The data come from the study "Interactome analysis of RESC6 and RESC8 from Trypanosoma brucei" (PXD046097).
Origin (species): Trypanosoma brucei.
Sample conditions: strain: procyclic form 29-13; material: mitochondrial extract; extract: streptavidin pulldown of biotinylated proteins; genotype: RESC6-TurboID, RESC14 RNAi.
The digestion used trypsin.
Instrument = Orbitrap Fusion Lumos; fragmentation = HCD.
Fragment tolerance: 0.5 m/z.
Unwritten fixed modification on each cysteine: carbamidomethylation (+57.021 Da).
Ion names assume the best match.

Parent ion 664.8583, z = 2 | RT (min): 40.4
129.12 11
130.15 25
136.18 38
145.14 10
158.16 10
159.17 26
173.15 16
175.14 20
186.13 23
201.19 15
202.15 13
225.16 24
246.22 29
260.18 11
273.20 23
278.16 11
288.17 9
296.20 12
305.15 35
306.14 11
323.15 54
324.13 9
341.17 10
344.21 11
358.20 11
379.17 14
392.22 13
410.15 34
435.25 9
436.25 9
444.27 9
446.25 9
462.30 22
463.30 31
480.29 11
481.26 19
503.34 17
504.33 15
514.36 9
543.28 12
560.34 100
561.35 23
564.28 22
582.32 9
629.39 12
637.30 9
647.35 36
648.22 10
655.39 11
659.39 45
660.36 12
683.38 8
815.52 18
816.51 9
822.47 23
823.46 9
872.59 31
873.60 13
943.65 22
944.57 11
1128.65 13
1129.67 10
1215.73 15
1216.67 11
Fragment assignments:
m/z 129.12: y1-H2O
m/z 130.15: y1-NH3
m/z 173.15: a2
m/z 201.19: b2
m/z 260.18: y2
m/z 358.20: a5
m/z 463.30: y9-H2O^2+
m/z 514.36: b7
m/z 815.52: y7
m/z 816.51: y7 M+1
m/z 872.59: y8
m/z 873.60: y8 M+1
m/z 943.65: y9
m/z 944.57: y9 M+1
m/z 1128.65: y12
m/z 1129.67: y12 M+1
m/z 1215.73: y13
m/z 1216.67: y13 M+1
Suggested sequence: ISGGAAGPTIDELK
Estimated probability: 99%
Molecular formula: C57H97N15O21 | Calculated monoisotopic mass: 1327.6983 Da | Error: +2.8 ppm | Matched intensity: 24% | Bonds covered: 6 of 13 | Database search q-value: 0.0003 | Protein: Prokaryotic-type class I peptide chain release factors domain-containing protein (Tb10.70.7440, Q38CG3) | Location: 169-182 | Protein's organism: Trypanosoma brucei | Measured neutral mass: 1327.702 Da | Residues whose order the peaks leave open: G3-A5, P8-E12, L13-K14